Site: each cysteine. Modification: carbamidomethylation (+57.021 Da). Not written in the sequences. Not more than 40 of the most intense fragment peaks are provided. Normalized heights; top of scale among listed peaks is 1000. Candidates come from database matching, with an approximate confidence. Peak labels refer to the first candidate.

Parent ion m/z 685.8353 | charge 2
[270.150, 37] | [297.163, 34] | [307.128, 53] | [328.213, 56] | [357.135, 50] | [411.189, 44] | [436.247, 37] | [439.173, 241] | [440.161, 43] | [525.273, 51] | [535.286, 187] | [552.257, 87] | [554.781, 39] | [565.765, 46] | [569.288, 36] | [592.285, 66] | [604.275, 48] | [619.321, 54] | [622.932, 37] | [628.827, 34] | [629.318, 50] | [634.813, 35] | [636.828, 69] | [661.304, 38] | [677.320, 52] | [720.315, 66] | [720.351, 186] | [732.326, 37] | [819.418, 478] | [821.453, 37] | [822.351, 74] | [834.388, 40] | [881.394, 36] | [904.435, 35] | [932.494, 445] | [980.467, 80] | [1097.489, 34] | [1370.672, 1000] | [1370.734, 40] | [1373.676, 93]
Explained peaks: y5 at 592.285, y6 at 720.351, y7 at 819.418, y8 at 932.494, y9^2 at 535.286, b3 at 439.173, b4 at 552.257, y10-H2O^2 at 619.321, p-NH3^2 at 677.320, p at 1370.672
Peptide call: DWHLVQSCLGR (confident)
Mods: only the fixed ones | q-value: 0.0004

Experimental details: Recorded for this sample: organism: Vibrio parahaemolyticus; strain: RIMD2210633. Digest: trypsin.